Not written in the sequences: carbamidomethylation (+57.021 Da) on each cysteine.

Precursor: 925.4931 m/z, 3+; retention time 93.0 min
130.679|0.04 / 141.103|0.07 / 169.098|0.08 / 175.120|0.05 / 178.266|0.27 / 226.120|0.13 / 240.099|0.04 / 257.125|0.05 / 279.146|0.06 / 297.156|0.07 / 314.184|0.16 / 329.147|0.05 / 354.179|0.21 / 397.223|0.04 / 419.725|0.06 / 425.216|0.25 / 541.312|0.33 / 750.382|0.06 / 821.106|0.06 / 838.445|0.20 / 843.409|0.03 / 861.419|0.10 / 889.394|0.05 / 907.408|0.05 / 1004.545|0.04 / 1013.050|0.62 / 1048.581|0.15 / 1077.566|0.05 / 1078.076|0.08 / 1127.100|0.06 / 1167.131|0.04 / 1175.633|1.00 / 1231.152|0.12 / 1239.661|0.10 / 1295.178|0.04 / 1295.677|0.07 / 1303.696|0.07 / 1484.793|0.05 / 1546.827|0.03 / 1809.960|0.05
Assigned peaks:
mz,ion
175.12,y1
541.31,y5
838.45,y8
419.73,y8++
1048.58,y10
1546.83,y16
1013.05,y20++
1077.57,y21++
1127.10,y22++
1175.63,y23++
1239.66,y24++
1303.70,y25++
169.10,b2
297.16,b3
425.22,b4
750.38,b7
1004.55,y20-NH3++
1231.15,y24-NH3++
1295.18,y25-NH3++
279.15,b3-H2O
141.10,a2
397.22,a4
226.12,internal-PQ
257.13,internal-QQ
354.18,internal-PQQ
1078.08,y21++ iso1
1295.68,y25-NH3++ iso1
Proposed peptide: APQQPVEPPQRPAASTAPIPAEPPTAR [very likely]
Intensity explained: 81%; From protein: Hypothetical conserved protein (RHE_CH01545, Q2K9Y8); Protein positions: 513-539; Species: Rhizobium etli; Observed mass: 2773.457 Da; Residues whose order the peaks leave open: A1-P2, P8-R11, P12-A17, P18-I19, P20-E22, P23-A26

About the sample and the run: Origin (species): Rhizobium etli CFN 42. The sample: strain: CFN42; material: bacteroids from root nodules; setting: symbiosis with Phaseolus vulgaris; time: 18 days post-inoculation. The protease used was trypsin. Spectra were recorded on LTQ using HCD fragmentation.